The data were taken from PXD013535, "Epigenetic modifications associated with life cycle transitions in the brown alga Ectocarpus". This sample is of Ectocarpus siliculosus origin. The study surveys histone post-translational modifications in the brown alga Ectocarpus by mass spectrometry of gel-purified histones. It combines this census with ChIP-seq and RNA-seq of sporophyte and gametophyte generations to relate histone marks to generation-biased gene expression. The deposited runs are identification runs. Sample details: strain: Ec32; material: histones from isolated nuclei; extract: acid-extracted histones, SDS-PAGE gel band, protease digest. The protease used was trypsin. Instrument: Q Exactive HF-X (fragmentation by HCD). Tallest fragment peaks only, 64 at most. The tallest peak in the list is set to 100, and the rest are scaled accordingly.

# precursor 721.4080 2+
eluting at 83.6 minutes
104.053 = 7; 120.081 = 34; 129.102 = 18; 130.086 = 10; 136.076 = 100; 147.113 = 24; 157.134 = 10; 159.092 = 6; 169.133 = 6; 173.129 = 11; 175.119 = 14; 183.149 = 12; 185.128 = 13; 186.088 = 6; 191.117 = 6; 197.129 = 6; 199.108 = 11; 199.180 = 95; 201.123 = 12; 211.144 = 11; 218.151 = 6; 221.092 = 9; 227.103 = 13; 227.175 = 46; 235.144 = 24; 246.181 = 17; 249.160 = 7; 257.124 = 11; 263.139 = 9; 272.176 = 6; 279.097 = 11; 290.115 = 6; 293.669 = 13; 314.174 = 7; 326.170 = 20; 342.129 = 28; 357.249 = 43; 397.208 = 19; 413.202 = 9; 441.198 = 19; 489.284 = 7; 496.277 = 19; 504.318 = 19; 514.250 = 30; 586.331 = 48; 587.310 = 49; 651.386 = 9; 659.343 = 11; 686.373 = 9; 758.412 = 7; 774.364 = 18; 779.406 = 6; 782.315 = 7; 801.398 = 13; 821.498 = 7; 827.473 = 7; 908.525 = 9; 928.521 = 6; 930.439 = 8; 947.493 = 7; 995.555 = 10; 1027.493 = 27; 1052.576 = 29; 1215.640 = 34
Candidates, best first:
#1 LLYGSSVAFFPIK: 0.99
Share of listed intensity explained: 46%
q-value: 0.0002
Organism: Ectocarpus siliculosus
Neutral mass: 1440.801 Da
Stretches of unproven order: V7-A8, P11-I12
Ion assignments:
mz,ion
120.08,immonium F
129.10,y1-H2O
130.09,y1-NH3
136.08,immonium Y
147.11,y1
183.15,int. PI-CO
199.18,a2
211.14,int. PI
221.09,int. YG
227.18,b2
357.25,y3
504.32,y4
651.39,y5
821.50,y7
908.53,y8
995.56,y9
1052.58,y10
1215.64,y11
Likely interfering peptide: LAELDLSM[Oxidation]NDLTGAIPGGLSR, 3+, precursor 720.37. Ions: y1 175.12, b2 185.13, b3 314.17, y6 586.33, y9 827.47, y10 928.52